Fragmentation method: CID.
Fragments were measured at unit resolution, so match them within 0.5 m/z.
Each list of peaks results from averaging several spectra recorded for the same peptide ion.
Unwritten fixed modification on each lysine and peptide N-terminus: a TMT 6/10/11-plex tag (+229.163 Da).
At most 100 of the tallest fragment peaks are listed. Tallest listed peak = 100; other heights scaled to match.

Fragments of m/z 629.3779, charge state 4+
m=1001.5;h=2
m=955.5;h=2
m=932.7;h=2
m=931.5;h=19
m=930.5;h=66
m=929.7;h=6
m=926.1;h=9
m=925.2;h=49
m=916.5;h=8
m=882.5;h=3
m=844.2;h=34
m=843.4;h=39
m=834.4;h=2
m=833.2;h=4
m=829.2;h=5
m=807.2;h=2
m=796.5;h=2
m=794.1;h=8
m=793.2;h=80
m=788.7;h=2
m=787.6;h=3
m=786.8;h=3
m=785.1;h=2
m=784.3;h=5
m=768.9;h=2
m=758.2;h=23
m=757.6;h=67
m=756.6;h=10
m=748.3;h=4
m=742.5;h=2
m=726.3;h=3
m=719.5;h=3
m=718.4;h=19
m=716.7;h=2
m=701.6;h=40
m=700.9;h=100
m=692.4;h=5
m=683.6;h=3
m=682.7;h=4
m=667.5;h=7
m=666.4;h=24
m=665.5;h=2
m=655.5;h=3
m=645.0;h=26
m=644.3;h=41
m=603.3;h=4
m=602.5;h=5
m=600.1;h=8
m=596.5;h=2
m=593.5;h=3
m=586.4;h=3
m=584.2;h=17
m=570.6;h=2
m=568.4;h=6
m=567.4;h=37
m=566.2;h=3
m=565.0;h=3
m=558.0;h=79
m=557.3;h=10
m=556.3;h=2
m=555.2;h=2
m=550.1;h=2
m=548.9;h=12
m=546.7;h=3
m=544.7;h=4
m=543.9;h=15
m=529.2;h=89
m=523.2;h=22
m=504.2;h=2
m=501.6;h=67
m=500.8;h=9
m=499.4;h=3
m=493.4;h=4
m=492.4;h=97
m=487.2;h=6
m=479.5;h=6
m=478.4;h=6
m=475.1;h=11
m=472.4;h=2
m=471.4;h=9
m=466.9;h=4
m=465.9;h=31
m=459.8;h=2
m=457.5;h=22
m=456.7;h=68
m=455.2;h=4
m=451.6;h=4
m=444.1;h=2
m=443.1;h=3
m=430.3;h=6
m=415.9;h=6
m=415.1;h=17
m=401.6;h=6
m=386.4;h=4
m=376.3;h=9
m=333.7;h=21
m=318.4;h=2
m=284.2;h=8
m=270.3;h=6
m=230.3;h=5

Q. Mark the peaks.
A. 376.3 -> y1 +K | 718.4 -> y4 +NEV | 700.9 -> y8²⁺ | 757.6 -> y9²⁺ +I | 843.4 -> y11²⁺ +TA | 925.2 -> y12²⁺ +Y | 430.3 -> b2 +LS | 567.4 -> b3 +H | 284.2 -> b3²⁺ | 666.4 -> b4 +V | 333.7 -> b4²⁺ | 415.1 -> b5²⁺ +Y | 1001.5 -> b7 +TA | 501.6 -> b7²⁺ | 558.0 -> b8²⁺ +I | 586.4 -> y3-H2O | 548.9 -> b8-H2O²⁺ | 465.9 -> b6²⁺ or y6²⁺ | 529.2 -> y10³⁺ or b10³⁺ | 793.2 -> y10²⁺ or b10²⁺ | 930.5 -> y6 or b6 | 568.4 -> b3 M+1 | 667.5 -> b4 M+1 | 719.5 -> y4 M+1

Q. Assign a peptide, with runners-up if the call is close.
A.
* LSHVYTAILKPDNEVK - 99%